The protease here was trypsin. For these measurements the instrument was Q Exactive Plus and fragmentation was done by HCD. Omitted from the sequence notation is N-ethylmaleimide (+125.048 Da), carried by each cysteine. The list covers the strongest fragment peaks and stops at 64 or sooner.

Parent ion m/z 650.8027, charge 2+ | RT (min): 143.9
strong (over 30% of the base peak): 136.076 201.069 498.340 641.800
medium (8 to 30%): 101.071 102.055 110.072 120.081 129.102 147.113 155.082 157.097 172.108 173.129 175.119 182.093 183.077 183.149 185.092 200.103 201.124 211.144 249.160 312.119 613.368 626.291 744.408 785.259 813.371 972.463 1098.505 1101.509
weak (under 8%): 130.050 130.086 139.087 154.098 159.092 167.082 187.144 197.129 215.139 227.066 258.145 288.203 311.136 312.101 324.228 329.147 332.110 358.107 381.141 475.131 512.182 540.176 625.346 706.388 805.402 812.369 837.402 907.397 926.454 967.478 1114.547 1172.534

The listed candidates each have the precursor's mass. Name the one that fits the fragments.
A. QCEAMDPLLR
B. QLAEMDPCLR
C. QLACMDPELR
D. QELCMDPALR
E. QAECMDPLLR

Choose E, QAECMDPLLR.

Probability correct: 0.99
Annotated peaks:
a1	101.071
immonium E	102.055
a2	172.108
y1	175.119
b2-H2O	182.093
b2-NH3	183.077
internal PL-CO	183.149
b2	200.103
internal PL	211.144
y2	288.203
b3-H2O	311.136
b3-NH3	312.119
internal PLL	324.228
b3	329.147
internal EC	358.107
internal CMD	475.131
y4	498.340
b4-NH3	540.176
y5	613.368
p-H2O²⁺	641.800
y6	744.408
b6-H2O	785.259
y7	972.463
y8	1101.509
y9	1172.534